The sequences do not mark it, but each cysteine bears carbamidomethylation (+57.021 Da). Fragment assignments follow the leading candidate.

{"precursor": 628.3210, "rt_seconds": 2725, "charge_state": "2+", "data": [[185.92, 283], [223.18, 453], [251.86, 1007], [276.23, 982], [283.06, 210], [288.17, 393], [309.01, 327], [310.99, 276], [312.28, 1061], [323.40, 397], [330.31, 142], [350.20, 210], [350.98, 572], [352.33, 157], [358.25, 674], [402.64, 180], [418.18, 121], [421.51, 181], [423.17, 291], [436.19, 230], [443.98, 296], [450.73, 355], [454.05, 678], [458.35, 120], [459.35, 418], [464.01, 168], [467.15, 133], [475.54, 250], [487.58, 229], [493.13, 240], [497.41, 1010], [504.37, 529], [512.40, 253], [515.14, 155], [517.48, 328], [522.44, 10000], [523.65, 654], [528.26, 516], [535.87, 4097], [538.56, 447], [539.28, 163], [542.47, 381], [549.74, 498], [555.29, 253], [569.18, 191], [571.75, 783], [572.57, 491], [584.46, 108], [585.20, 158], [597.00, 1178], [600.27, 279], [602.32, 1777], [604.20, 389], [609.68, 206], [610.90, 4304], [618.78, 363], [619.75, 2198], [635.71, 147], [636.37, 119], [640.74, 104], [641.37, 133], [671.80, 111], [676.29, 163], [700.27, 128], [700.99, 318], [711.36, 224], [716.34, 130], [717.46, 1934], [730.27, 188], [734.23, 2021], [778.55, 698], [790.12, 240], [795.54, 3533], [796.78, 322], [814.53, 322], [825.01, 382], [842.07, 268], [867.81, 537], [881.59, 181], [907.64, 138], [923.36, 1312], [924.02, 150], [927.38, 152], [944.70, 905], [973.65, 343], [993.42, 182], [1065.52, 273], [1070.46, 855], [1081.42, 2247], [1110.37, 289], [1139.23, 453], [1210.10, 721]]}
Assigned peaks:
312.28  y2+
504.37  y4-H2O+
522.44  y4+
535.87  y8++
604.20  b5-NH3+
717.46  b6-NH3+
734.23  b6+
795.54  y6+
923.36  y7+
944.70  b8+
1070.46  y8+
1081.42  b9+
Rank 1: GQFQCIPLHR [almost certain, 99%]
Modified residues: only the fixed ones
Molecular formula: C55H86N18O14S
Error: -1.4 ppm
Backbone bonds with an ion: 6 of 9
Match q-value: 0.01
From protein: Uncharacterized protein (NPIL_96511, A0A8X6PXK8)
Residues: 34-43
Neutral mass: 1254.627 Da
Residues the ladder does not order: G1-Q2, C5-I6, P7-L8

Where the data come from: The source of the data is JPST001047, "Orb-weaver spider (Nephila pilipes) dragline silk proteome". Species sampled: Nephila pilipes. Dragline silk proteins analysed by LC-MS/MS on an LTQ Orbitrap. Sample conditions: material: dragline silk. Digestion was done with trypsin. The mass spectrometer used for acquisition was LTQ Orbitrap. Fragment m/z values are accurate only to about 0.5.